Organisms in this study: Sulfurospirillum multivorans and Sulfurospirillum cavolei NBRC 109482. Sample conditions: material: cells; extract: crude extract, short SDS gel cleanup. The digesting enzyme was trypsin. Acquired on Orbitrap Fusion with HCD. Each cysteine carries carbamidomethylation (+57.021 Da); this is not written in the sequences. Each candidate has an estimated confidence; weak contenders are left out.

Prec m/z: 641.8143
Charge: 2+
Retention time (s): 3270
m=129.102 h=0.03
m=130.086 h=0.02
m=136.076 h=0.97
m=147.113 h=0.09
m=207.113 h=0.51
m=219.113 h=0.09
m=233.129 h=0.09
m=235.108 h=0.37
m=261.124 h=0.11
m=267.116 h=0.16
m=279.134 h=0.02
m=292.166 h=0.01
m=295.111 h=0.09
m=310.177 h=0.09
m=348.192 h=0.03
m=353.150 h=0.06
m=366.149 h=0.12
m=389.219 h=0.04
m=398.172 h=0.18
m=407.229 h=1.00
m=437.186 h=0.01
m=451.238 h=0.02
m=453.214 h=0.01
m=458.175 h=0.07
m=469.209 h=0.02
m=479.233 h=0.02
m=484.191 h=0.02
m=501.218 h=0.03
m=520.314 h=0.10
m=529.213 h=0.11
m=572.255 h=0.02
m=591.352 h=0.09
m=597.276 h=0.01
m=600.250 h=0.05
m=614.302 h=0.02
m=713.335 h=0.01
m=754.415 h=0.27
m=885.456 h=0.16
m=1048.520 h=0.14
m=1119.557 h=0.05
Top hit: YAYMYAIPYK - 99%
Calculated monoisotopic mass: 1281.6104 Da | Mass error: +2.9 ppm | Explained intensity: 93% | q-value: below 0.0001 | Protein: Acetate kinase (ackA, A0AA86ALM5) | Residues: 160-169 | Precursor neutral mass: 1281.614 Da
Assigned peaks:
129.102  y1-H2O
130.086  y1-NH3
136.076  immonium Y
147.113  y1
207.113  a2
233.129  internal PY-CO
235.108  b2
261.124  internal PY
267.116  internal YM-CO
292.166  y2-H2O
295.111  internal YM
310.177  y2
348.192  internal YAI
366.149  internal AYM
389.219  y3-H2O
398.172  b3
407.229  y3
458.175  internal YMY
479.233  internal MYAI
501.218  a4
520.314  y4
529.213  b4
591.352  y5
754.415  y6
885.456  y7
1048.520  y8
1119.557  y9